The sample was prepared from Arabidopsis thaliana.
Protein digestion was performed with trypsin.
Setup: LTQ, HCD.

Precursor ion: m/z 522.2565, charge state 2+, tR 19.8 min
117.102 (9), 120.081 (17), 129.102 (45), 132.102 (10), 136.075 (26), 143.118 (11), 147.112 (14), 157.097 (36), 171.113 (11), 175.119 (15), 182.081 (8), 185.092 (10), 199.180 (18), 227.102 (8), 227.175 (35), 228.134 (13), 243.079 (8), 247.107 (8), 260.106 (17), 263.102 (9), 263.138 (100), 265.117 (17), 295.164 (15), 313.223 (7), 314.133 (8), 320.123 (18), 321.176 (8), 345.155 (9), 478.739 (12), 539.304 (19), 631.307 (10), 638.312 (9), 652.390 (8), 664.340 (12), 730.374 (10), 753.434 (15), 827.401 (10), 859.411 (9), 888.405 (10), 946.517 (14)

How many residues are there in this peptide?
9 residues long.

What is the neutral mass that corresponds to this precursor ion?
It is 1042.498 Da, since (m/z − 1.00728) × 2 gives that value.

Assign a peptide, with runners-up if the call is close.
SPEVYFSSK
Confidence in the match: 0.99
Other contenders: none

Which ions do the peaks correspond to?
imm(F): 120.08
y1-H2O: 129.10
imm(Y): 136.08
y1: 147.11
a2: 157.10
b2: 185.09
b3: 314.13
y3: 321.18
y8++: 478.74
y5: 631.31
y6: 730.37
y7: 859.41

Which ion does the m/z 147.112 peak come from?
m/z 147.112 represents y1, namely the last residue (K), charge 1+.